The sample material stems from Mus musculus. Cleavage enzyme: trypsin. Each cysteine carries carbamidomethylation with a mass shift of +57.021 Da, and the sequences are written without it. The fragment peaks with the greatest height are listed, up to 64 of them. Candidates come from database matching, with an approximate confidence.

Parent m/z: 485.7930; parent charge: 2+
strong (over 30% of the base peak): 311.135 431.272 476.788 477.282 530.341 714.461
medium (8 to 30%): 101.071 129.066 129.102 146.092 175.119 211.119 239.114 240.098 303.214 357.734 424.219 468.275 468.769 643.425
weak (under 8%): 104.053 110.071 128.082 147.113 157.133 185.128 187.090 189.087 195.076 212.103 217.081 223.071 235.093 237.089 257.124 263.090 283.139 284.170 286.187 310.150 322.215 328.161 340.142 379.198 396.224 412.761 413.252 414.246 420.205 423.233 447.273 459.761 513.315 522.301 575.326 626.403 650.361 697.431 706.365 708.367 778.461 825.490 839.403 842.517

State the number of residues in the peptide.
A total of 8 residues.

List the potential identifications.
QQALVQKR
Chance of being right: 99%

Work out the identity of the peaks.
101.07 [a1] | 157.13 [internal AL-CO] | 175.12 [y1] | 185.13 [internal AL] | 239.11 [b2-H2O] | 240.10 [b2-NH3] | 257.12 [b2] | 286.19 [y2-NH3] | 303.21 [y2] | 310.15 [b3-H2O] | 311.14 [b3-NH3] | 322.22 [y5(2+)] | 328.16 [b3] | 357.73 [y6(2+)] | 413.25 [y7-NH3(2+)] | 414.25 [y3-NH3] | 423.23 [b4-H2O] | 424.22 [b4-NH3] | 431.27 [y3] | 476.79 [p-H2O(2+)] | 477.28 [p-NH3(2+)] | 513.32 [y4-NH3] | 522.30 [b5-H2O] | 530.34 [y4] | 626.40 [y5-NH3] | 643.43 [y5] | 650.36 [b6-H2O] | 697.43 [y6-NH3] | 714.46 [y6] | 778.46 [b7-H2O] | 825.49 [y7-NH3] | 842.52 [y7]

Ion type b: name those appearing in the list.
b2 and b3.

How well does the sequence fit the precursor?
From the calculated m/z, 485.7933, an error of -0.5 ppm follows.